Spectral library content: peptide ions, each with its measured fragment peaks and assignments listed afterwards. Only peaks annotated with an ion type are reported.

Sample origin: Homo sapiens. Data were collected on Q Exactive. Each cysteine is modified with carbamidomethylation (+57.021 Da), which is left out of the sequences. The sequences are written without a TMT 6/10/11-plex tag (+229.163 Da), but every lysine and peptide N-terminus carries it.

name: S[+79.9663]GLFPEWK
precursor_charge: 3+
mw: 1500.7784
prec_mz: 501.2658
ms2:
  102.055: 1  # imm(E)
  120.081: 100  # imm(F)
  159.092: 43  # imm(W)
  199.108: 45  # PE-CO internal
  217.134: 1  # FP-CO internal
  227.103: 38  # PE internal
  230.170: 37  # tag ion
  245.129: 2  # FP internal
  273.168: 2  # y2-NH3^2
  356.213: 16  # b2-H3PO4
  359.250: 2  # y1-NH3
  376.276: 67  # y1
  397.169: 6  # b1
  454.190: 5  # b2
  469.298: 16  # b3-H3PO4
  539.280: 24  # a3
  562.356: 66  # y2
  567.275: 33  # b3
  616.367: 13  # b4-H3PO4
  673.389: 9  # y3-H2O
  686.349: 12  # a4
  691.398: 15  # y3
  714.344: 16  # b4
  788.452: 6  # y4
  842.459: 1  # b6-H3PO4
Match probability: 99%

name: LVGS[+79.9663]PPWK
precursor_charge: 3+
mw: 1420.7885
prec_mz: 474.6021
ms2:
  230.170: 61  # tag ion
  315.259: 14  # a1
  343.254: 66  # b1
  359.249: 2  # y1-NH3
  376.276: 100  # y1
  414.328: 11  # a2
  442.322: 82  # b2
  499.344: 2  # b3
  562.355: 55  # y2
  568.365: 20  # b4-H3PO4
  659.408: 52  # y3
  665.419: 2  # b5-H3PO4
Match probability: 99%

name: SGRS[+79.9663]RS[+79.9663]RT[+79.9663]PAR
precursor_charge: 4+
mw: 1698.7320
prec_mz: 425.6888
ms2:
  112.087: 33  # imm(R-NH3)
  157.109: 3  # y1-H2O
  158.093: 13  # y1-NH3
  175.119: 75  # y1
  229.129: 3  # y2-NH3
  230.170: 16  # tag ion
  246.156: 8  # y2
  265.667: 4  # b3^2
  317.202: 4  # b1
  325.198: 11  # y3-H2O
  326.182: 7  # y3-NH3
  343.209: 100  # y3
  374.224: 4  # b2
  530.327: 4  # b3
Match probability: 98%